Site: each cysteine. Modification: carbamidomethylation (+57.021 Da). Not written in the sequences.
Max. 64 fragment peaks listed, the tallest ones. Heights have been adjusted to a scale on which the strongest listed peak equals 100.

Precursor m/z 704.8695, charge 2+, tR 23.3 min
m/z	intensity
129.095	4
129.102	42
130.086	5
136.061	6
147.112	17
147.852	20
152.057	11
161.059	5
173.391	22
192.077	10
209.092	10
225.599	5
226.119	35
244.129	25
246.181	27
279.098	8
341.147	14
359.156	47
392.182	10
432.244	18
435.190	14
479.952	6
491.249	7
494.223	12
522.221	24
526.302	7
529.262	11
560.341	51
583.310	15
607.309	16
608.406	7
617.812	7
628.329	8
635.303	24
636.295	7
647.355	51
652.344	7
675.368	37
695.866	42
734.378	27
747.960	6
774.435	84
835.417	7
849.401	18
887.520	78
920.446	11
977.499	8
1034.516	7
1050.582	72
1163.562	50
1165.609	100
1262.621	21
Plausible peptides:
1) DKDYIVDKGEVK, probability 0.99
Mods: none | Elemental formula: C62H101N15O22 | Calculated monoisotopic mass: 1407.7246 Da | Mass error: -0.1 ppm | Explained intensity: 84% | Backbone bonds with an ion: 11 of 11 | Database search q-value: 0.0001 | Source protein: Protein translocase subunit SecA (secA, A0A0D8FVV7) | Organism: Ferrimicrobium acidiphilum
Annotated peaks:
129.095	4	n/a
129.102	42	y1-H2O
130.086	5	y1-NH3
136.061	6	n/a
147.112	17	y1
147.852	20	n/a
152.057	11	n/a
161.059	5	n/a
173.391	22	n/a
192.077	10	n/a
209.092	10	n/a
225.599	5	n/a
226.119	35	b2-H2O
244.129	25	b2
246.181	27	y2
279.098	8	int. DY
341.147	14	b3-H2O
359.156	47	b3
392.182	10	int. DYI
432.244	18	y4
435.190	14	n/a
479.952	6	n/a
491.249	7	int. DYIV
494.223	12	a4
522.221	24	b4
526.302	7	n/a
529.262	11	n/a
560.341	51	y5
583.310	15	y10^2
607.309	16	a5
608.406	7	n/a
617.812	7	n/a
628.329	8	n/a
635.303	24	b5
636.295	7	n/a
647.355	51	y11^2
652.344	7	n/a
675.368	37	y6
695.866	42	parent-H2O^2
734.378	27	b6
747.960	6	n/a
774.435	84	y7
835.417	7	n/a
849.401	18	b7
887.520	78	y8
920.446	11	n/a
977.499	8	b8
1034.516	7	b9
1050.582	72	y9
1163.562	50	b10
1165.609	100	y10
1262.621	21	b11

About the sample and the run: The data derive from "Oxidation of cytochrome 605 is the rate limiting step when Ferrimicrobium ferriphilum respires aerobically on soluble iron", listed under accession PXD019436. organism=Ferrimicrobium acidiphilum DSM 19497. Experimental condition: run type: fraction series; strain: DSM 19497; material: cells; fraction: basic reverse phase fraction 02. The digestion used trypsin. MS2 spectra: HCD, acquired on Orbitrap Fusion.